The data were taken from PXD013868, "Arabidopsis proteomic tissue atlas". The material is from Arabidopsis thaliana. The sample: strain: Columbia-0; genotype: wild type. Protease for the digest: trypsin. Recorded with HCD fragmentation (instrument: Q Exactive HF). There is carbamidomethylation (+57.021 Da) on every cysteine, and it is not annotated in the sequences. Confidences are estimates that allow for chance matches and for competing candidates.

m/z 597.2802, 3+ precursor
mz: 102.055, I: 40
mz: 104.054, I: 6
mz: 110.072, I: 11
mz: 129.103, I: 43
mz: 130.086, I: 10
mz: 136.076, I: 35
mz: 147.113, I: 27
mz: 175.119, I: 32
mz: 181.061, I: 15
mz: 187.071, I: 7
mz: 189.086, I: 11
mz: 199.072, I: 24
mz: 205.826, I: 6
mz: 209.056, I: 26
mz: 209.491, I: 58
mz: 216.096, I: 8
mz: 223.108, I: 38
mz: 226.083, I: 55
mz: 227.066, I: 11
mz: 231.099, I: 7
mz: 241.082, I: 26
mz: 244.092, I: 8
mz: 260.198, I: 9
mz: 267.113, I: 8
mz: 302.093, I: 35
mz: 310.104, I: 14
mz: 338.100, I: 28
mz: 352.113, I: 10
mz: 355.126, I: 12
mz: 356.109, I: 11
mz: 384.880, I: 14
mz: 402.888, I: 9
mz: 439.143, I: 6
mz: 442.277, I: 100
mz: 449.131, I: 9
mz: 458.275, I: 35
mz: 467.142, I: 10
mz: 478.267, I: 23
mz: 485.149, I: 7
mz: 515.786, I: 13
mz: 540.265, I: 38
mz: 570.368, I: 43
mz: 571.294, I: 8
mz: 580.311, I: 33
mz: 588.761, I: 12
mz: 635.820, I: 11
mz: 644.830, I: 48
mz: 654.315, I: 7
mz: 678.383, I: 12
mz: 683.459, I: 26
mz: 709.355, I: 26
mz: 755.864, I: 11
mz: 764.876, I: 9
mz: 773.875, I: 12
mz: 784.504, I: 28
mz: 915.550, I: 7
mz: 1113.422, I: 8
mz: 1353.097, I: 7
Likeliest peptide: ENEEEEDMTIKPAVR
Confidence: 0.99
Lower-ranked matches: none
Modified residues: none
Molecular formula: C73H120N20O30S
Monoisotopic mass: 1788.8200 Da
Intensity explained: 48%
Backbone bonds with an ion: 11 of 14
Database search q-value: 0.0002
Stretches of unproven order: E1-N2, P12-V14
Annotated peaks:
mz: 102.055, I: 40, assignment: a1
mz: 104.054, I: 6, assignment: Imm-M
mz: 110.072, I: 11, assignment: unassigned
mz: 129.103, I: 43, assignment: unassigned
mz: 130.086, I: 10, assignment: unassigned
mz: 136.076, I: 35, assignment: unassigned
mz: 147.113, I: 27, assignment: unassigned
mz: 175.119, I: 32, assignment: y1
mz: 181.061, I: 15, assignment: unassigned
mz: 187.071, I: 7, assignment: unassigned
mz: 189.086, I: 11, assignment: unassigned
mz: 199.072, I: 24, assignment: unassigned
mz: 205.826, I: 6, assignment: unassigned
mz: 209.056, I: 26, assignment: unassigned
mz: 209.491, I: 58, assignment: unassigned
mz: 216.096, I: 8, assignment: a2
mz: 223.108, I: 38, assignment: unassigned
mz: 226.083, I: 55, assignment: b2-H2O
mz: 227.066, I: 11, assignment: b2-NH3
mz: 231.099, I: 7, assignment: unassigned
mz: 241.082, I: 26, assignment: unassigned
mz: 244.092, I: 8, assignment: b2
mz: 260.198, I: 9, assignment: unassigned
mz: 267.113, I: 8, assignment: unassigned
mz: 302.093, I: 35, assignment: unassigned
mz: 310.104, I: 14, assignment: unassigned
mz: 338.100, I: 28, assignment: unassigned
mz: 352.113, I: 10, assignment: unassigned
mz: 355.126, I: 12, assignment: b3-H2O
mz: 356.109, I: 11, assignment: b3-NH3
mz: 384.880, I: 14, assignment: unassigned
mz: 402.888, I: 9, assignment: unassigned
mz: 439.143, I: 6, assignment: unassigned
mz: 442.277, I: 100, assignment: y4
mz: 449.131, I: 9, assignment: unassigned
mz: 458.275, I: 35, assignment: y8++
mz: 467.142, I: 10, assignment: unassigned
mz: 478.267, I: 23, assignment: unassigned
mz: 485.149, I: 7, assignment: b4-NH3
mz: 515.786, I: 13, assignment: y9++
mz: 540.265, I: 38, assignment: unassigned
mz: 570.368, I: 43, assignment: y5
mz: 571.294, I: 8, assignment: unassigned
mz: 580.311, I: 33, assignment: y10++
mz: 588.761, I: 12, assignment: unassigned
mz: 635.820, I: 11, assignment: y11-H2O++
mz: 644.830, I: 48, assignment: y11++
mz: 654.315, I: 7, assignment: unassigned
mz: 678.383, I: 12, assignment: unassigned
mz: 683.459, I: 26, assignment: y6
mz: 709.355, I: 26, assignment: y12++
mz: 755.864, I: 11, assignment: unassigned
mz: 764.876, I: 9, assignment: y13-H2O++
mz: 773.875, I: 12, assignment: y13++
mz: 784.504, I: 28, assignment: y7
mz: 915.550, I: 7, assignment: y8
mz: 1113.422, I: 8, assignment: unassigned
mz: 1353.097, I: 7, assignment: unassigned